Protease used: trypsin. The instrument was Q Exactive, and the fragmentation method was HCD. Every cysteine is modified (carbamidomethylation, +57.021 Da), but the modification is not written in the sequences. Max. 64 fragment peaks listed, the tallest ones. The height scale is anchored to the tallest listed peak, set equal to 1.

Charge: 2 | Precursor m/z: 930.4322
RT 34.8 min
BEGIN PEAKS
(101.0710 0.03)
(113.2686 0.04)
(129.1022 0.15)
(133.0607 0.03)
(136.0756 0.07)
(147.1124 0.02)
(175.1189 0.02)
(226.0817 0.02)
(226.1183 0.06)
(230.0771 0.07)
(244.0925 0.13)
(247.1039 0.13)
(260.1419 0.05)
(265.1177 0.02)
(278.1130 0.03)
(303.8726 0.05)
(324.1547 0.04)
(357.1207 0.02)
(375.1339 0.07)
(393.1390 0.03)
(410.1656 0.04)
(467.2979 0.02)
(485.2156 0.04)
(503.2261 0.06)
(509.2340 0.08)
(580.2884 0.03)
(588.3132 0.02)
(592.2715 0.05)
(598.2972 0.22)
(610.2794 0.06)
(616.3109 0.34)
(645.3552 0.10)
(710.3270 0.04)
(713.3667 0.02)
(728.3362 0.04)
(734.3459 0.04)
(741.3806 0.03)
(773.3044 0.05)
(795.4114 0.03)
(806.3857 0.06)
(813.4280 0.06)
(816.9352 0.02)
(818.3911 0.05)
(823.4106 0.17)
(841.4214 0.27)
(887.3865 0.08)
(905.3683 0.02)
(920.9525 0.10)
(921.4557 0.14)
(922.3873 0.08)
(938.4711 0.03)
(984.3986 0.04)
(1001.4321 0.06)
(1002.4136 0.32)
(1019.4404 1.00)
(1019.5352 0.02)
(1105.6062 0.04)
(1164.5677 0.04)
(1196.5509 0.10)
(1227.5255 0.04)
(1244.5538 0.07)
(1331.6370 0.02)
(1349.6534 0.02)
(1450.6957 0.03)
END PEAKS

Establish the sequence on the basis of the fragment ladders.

The precursor sits at m/z 930.4322 with charge 2+, so the neutral mass is 1858.850 Da.

Stepping through the y ions from the C-terminus, beginning from water plus a proton (19.018):
y1 133.0607: +114.0429 = N
y2 247.1039: +114.0432 = N
y3 410.1656: +163.0617 = Y
y(n) 922.3873: +512.2217 = an open gap
y(n) 1019.4404: +97.0531 = P
y(n) 1244.5538: +225.1134 = a gap, perhaps P + Q
Subtracting the last y ion from MH+: 615.30 = an open gap

b ladder (N-terminus first), start = proton (1.007):
b2 244.0925: +243.0852 = a gap, perhaps D + Q, or E + N, or G + W
b3 375.1339: +131.0414 = M
b4 503.2261: +128.0922 = K
b5 616.3109: +113.0848 = L/I
b6 713.3667: +97.0558 = P
b7 841.4214: +128.0547 = Q
b8 938.4711: +97.0497 = P
b10 1164.5677: +226.0966 = a gap, perhaps E + P
b12 1349.6534: +185.0857 = a gap, perhaps A + N, or G + Q
b13 1450.6957: +101.0423 = T
Taking water and the last b ion from MH+ leaves 391.15 = an open gap

Sequence with mass gaps: <gap 243.0852>MKLPQP<gap 226.0966><gap 185.0857>TYNN. L = Leu or Ile.

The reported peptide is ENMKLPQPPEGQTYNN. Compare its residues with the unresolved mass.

243.0852 = EN (calculated 243.086)
226.0966 = PE (calculated 226.095)
185.0857 = GQ (calculated 185.080)
Its calculated mass is 1858.852 Da, and the precursor gives 1858.850.

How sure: 99%
Peak identities: 101.0710 -> Q immonium | 133.0607 -> y1 | 136.0756 -> Y immonium | 226.0817 -> b2-18 | 226.1183 -> internal-PQ | 230.0771 -> y2-17 | 244.0925 -> b2 | 247.1039 -> y2 | 260.1419 -> internal-MK | 265.1177 -> internal-TY | 278.1130 -> internal-YN | 324.1547 -> internal-PPE | 357.1207 -> b3-18 | 375.1339 -> b3 | 393.1390 -> y3-17 | 410.1656 -> y3 | 467.2979 -> internal-KLPQ | 485.2156 -> b4-18 | 503.2261 -> b4 | 509.2340 -> internal-PPEGQ | 588.3132 -> a5 | 598.2972 -> b5-18 | 610.2794 -> internal-PPEGQT | 616.3109 -> b5 | 713.3667 -> b6 | 813.4280 -> a7 | 823.4106 -> b7-18 | 841.4214 -> b7 | 905.3683 -> y8-17 | 921.4557 -> b8-17 | 922.3873 -> y8 | 938.4711 -> b8 | 1001.4321 -> y9-18 | 1002.4136 -> y9-17 | 1019.4404 -> y9 | 1164.5677 -> b10 | 1227.5255 -> y11-17 | 1244.5538 -> y11 | 1331.6370 -> b12-18 | 1349.6534 -> b12 | 1450.6957 -> b13